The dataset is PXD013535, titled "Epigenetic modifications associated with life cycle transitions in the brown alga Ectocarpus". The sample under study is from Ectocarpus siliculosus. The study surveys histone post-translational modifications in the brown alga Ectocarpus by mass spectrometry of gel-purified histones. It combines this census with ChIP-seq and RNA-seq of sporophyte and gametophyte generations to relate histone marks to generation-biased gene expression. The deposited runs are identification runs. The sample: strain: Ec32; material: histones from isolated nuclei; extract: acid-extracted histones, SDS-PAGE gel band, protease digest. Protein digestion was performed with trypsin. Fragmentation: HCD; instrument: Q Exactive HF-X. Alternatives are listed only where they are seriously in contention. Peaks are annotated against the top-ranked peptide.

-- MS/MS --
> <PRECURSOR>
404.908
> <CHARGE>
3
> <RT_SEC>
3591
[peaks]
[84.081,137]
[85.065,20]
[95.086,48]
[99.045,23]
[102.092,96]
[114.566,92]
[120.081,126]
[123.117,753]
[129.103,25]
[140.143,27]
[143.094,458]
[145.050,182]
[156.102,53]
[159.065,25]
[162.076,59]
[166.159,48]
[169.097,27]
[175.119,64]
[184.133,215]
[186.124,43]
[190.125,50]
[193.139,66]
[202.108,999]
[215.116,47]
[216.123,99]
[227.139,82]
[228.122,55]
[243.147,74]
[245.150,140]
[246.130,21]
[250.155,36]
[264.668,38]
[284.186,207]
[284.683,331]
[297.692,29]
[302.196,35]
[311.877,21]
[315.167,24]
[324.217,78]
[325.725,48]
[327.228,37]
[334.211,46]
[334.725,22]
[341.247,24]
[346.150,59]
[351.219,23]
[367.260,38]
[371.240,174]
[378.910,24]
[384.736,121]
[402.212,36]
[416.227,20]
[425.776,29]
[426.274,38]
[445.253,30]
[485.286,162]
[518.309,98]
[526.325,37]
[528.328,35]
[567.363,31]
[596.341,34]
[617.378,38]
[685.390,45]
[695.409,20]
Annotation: 175.119 -> y1 +R, 371.240 -> y3 +PV, 186.124 -> y3^2+, 518.309 -> y4 +F, 617.378 -> y5 +V, 169.097 -> b2 +PA, 596.341 -> b6, 695.409 -> b7 +V, 84.081 -> Imm-K-NH3, 120.081 -> Imm-F
First choice: PAKDLAVFPVR 0.55; else none of these 0.45